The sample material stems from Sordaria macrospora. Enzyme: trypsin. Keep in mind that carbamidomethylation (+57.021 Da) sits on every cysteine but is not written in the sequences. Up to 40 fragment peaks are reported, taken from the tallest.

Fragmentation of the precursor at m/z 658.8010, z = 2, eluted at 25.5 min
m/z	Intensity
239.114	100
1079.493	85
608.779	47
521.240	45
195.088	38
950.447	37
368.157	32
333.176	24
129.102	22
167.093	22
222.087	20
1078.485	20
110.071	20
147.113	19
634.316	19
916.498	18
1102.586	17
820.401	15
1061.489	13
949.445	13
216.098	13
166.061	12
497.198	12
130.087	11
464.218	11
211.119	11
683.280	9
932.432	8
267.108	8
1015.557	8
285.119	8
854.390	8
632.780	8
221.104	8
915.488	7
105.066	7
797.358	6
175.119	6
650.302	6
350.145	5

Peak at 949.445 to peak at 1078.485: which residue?
Peak-to-peak difference 129.040; matches glutamate (E), residue mass 129.043.

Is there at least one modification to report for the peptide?
No modification to report.

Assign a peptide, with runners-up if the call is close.
1) THEEWIGMGEK [99%]

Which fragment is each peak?
110.071 is Imm-H | 129.102 is y1-H2O | 130.087 is y1-NH3 | 147.113 is y1 | 211.119 is a2 | 221.104 is b2-H2O | 239.114 is b2 | 267.108 is int. HE | 333.176 is y3 | 350.145 is b3-H2O | 368.157 is b3 | 464.218 is y4 | 497.198 is b4 | 521.240 is y5 | 634.316 is y6 | 683.280 is b5 | 820.401 is y7 | 949.445 is y8 | 1078.485 is y9

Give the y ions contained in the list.
y1, y3, y4, y5, y6, y7, y8 and y9.

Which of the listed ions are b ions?
b2, b3, b4 and b5.

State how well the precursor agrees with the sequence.
A theoretical m/z of 658.8006 puts the error at +0.6 ppm.

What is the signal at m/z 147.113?
The annotation at m/z 147.113 is y1, which stands for the last residue (K), charge 1+.